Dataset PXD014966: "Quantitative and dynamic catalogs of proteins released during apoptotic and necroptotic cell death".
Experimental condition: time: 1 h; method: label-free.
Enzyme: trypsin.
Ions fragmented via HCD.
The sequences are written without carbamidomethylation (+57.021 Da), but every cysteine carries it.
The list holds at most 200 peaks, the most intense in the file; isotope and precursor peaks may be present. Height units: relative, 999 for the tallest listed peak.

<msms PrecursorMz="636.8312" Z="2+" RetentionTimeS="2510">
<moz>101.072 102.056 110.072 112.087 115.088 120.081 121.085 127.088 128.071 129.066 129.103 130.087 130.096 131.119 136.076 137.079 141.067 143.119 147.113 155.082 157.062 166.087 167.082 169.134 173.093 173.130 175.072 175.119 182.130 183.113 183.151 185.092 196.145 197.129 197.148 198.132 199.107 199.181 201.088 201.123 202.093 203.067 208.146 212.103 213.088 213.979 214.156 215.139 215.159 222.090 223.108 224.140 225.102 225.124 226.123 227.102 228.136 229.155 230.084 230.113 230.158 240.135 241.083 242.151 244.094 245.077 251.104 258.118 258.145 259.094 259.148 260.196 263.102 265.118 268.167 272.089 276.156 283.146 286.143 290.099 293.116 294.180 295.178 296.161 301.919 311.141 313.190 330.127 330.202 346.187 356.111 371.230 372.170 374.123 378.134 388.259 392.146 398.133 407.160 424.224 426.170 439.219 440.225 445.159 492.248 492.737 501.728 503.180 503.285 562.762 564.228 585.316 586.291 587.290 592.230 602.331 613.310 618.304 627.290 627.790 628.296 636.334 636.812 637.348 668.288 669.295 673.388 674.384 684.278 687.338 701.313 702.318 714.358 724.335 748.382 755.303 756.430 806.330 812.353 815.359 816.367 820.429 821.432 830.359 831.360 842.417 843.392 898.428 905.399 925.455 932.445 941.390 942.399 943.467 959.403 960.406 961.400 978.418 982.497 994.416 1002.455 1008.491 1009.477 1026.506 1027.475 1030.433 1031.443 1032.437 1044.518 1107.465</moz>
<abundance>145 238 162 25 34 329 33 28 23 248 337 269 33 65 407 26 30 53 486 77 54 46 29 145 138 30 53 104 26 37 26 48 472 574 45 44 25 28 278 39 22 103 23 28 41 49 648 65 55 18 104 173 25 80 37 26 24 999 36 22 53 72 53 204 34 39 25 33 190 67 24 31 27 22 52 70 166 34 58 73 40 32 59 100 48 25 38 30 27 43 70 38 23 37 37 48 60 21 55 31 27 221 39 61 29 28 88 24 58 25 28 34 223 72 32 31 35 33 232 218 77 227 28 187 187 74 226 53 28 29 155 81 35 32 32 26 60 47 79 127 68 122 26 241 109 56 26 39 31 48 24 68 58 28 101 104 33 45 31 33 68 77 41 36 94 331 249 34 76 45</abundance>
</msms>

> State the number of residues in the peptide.
The peptide has 11 residues.

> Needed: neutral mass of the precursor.
M = (m/z − 1.00728) × 2 = 1271.648 Da.

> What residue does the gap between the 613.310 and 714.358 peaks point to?
The spacing comes out at 101.048. That corresponds to threonine (T), residue mass 101.048.

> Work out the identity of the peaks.
101.072 Imm-Q, 110.072 Imm-H, 136.076 Imm-Y, 137.079 Imm-Y iso1, 214.156 a2, 215.159 a2 iso1, 224.140 b2-H2O, 225.124 b2-NH3, 229.155 y2, 230.158 y2 iso1, 242.151 b2, 295.178 b3-H2O, 296.161 b3-NH3, 313.190 b3, 330.202 y3, 372.170 internal AYH, 585.316 a5, 613.310 b5, 714.358 b6, 842.417 b7, 925.455 b8-H2O, 943.467 b8, 1026.506 b9-H2O, 1044.518 b9

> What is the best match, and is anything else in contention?
LQAYHTQTTPL
Match confidence: secure, 98%

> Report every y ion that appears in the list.
y2 and y3.